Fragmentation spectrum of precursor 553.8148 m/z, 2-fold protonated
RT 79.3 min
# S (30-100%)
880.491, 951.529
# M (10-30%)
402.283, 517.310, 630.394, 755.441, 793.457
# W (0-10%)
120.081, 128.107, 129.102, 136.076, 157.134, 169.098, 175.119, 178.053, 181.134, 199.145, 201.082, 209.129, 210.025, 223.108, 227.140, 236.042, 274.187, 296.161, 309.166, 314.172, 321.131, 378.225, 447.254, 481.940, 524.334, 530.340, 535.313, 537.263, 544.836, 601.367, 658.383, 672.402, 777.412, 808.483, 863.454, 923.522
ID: [Acetyl]-LASYLDKVR
Conf.: 85%
Lower-ranked matches: other (15%)
PTMs: acetylation on the N-terminus
Chemical formula: C50H83N13O15
Monoisotopic mass: 1105.6132 Da
Precursor mass error: +1.7 ppm
Share of listed intensity explained: 70%
Backbone bonds with an ion: 8 of 8
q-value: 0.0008
Annotation: 128.107 a1, 136.076 immonium Y, 175.119 y1, 199.145 a2, 209.129 b2-H2O, 227.140 b2, 274.187 y2, 296.161 b3-H2O, 314.172 b3, 402.283 y3, 517.310 y4, 630.394 y5, 793.457 y6, 880.491 y7, 951.529 y8

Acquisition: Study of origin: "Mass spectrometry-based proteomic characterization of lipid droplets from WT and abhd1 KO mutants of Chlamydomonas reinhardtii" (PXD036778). The sample was taken from Chlamydomonas reinhardtii. The sample: material: isolated lipid droplets; treatment: nitrogen starvation; genotype: abhd1-1 knockout. Proteolysis was carried out with trypsin. Tandem mass spectra were obtained on Q Exactive HF.